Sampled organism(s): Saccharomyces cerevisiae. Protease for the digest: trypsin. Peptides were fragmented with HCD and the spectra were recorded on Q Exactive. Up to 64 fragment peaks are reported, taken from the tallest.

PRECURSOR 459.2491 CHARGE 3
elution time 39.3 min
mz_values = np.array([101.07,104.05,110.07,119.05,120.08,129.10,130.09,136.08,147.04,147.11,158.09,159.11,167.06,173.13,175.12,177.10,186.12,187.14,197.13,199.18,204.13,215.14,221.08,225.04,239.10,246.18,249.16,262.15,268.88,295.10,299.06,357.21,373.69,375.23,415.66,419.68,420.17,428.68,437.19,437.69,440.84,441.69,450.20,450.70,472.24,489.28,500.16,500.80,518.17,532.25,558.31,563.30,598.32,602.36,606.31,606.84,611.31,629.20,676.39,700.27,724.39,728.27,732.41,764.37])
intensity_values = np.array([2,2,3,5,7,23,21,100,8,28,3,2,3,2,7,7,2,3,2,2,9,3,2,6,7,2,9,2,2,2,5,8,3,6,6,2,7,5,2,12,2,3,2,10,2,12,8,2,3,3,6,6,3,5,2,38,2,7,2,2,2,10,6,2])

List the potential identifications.
1. YPDREILNLSR (prob. 0.99)

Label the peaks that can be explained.
136.08 immonium Y, 158.09 y1-NH3, 175.12 y1, 262.15 y2, 375.23 y3, 489.28 y4, 500.80 y8^2+, 532.25 b4, 558.31 y9^2+, 598.32 y10-NH3^2+, 602.36 y5, 606.84 y10^2+, 611.31 int. PDREI, 724.39 int. PDREIL

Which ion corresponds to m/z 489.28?
At m/z 489.28 the ion is y4, which denotes the last 4 residues (NLSR), charge 1+.

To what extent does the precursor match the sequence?
Computed m/z 459.2491, giving -0.1 ppm error.

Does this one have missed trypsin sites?
The peptide has 1, after R4.

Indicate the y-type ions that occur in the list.
y1, y2, y3, y4, y5, y8, y9 and y10.